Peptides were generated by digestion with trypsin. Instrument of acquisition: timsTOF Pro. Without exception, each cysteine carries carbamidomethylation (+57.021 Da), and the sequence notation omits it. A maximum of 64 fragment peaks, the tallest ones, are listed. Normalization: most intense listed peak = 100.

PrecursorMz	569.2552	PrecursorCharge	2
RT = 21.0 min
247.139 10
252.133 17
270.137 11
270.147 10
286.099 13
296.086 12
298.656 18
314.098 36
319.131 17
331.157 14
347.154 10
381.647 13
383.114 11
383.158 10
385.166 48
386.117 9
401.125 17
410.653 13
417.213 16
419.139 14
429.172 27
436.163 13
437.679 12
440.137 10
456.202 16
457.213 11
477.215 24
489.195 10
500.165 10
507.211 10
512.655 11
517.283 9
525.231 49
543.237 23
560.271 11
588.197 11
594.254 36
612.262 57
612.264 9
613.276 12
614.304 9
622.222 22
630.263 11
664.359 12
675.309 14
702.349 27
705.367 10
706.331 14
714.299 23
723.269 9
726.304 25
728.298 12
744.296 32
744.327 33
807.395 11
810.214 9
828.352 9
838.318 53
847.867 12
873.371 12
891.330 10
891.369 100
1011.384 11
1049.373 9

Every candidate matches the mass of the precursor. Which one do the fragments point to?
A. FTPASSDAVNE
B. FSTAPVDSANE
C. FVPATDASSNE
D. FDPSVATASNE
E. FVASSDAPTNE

Best fit: C
Ion matches (b and y): 1 for A, 0 for B, 6 for C, 0 for D and 1 for E.

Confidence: 99%
Peak labels:
436.163 y4
507.211 y5
622.222 y6
723.269 y7
891.369 y9
702.349 b7
419.139 y4-NH3
489.195 y5-H2O
873.371 y9-H2O